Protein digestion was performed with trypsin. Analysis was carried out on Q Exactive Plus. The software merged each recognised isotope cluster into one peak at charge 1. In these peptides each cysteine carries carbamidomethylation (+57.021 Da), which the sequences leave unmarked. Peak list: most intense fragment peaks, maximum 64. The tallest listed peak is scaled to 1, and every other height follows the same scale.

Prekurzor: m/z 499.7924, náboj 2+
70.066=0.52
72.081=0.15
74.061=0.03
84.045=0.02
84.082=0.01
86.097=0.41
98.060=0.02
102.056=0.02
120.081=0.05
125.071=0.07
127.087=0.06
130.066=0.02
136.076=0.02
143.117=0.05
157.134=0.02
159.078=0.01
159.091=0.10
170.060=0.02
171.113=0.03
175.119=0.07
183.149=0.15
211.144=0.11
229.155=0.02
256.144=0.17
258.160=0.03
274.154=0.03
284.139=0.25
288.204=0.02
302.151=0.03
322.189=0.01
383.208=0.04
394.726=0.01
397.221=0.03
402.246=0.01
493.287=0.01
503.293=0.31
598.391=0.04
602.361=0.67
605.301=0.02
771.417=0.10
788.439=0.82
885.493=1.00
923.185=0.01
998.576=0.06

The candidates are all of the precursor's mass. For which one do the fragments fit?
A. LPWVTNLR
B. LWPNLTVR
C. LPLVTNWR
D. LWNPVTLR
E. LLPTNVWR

Option A: LPWVTNLR. b and y ions matched: 10 for A, 4 for B, 5 for C, 3 for D and 2 for E.

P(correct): 99%
Fragment assignments:
y7: 885.493
y6: 788.439
y5: 602.361
imm P: 70.066
imm L/I: 86.097
y4: 503.293
int(PW): 284.139
int(PW-CO): 256.144
imm V: 72.081
a2: 183.149
b2: 211.144
imm W: 159.091
y6-NH3: 771.417
y1: 175.119
parent: 998.576
int(PWV): 383.208
b3: 397.221
imm T: 74.061
y2: 288.204
y6++: 394.726
y3: 402.246